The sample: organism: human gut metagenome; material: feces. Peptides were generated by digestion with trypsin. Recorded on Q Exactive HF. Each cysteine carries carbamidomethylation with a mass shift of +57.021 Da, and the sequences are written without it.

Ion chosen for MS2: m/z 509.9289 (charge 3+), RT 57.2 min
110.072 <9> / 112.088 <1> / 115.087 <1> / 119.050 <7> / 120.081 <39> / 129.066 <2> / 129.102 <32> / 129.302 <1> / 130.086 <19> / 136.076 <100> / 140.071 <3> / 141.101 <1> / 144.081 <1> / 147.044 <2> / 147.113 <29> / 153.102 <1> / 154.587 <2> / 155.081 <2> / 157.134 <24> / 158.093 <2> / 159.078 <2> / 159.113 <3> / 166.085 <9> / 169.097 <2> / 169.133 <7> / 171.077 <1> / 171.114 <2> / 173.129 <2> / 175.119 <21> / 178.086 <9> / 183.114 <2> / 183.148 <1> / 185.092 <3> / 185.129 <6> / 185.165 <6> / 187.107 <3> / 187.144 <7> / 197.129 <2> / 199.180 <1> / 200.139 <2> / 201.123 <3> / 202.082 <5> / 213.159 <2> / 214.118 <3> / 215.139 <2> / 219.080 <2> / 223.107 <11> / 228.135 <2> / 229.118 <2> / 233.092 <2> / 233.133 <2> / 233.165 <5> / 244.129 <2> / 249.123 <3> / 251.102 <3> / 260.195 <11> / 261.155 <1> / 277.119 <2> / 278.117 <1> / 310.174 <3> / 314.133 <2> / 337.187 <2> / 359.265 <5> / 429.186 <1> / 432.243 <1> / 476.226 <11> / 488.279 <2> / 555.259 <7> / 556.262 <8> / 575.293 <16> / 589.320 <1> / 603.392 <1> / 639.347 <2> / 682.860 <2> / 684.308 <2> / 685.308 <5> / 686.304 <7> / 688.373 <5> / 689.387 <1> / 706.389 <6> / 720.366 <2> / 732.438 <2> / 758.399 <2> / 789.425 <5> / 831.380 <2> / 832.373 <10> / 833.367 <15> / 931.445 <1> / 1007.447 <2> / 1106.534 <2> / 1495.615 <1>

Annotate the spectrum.
y1+	147.113
y2+	260.195
y3+	359.265
y5+	603.392
y6+	732.438
y8++	488.279
y11++	639.347
y12++	682.860
b2+	251.102
y1-H2O+	129.102
y1-NH3+	130.086
b2-H2O+	233.092
a2+	223.107
imm Y	136.076

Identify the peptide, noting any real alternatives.
- YSSNTDKEMIVLK	99%

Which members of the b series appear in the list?
b2.

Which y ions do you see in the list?
y1, y2, y3, y5, y6, y8, y11 and y12.

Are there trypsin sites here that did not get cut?
Missed cleavage count: 1; located after K7.

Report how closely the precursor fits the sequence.
m/z (calc) = 509.9290; error = -0.1 ppm.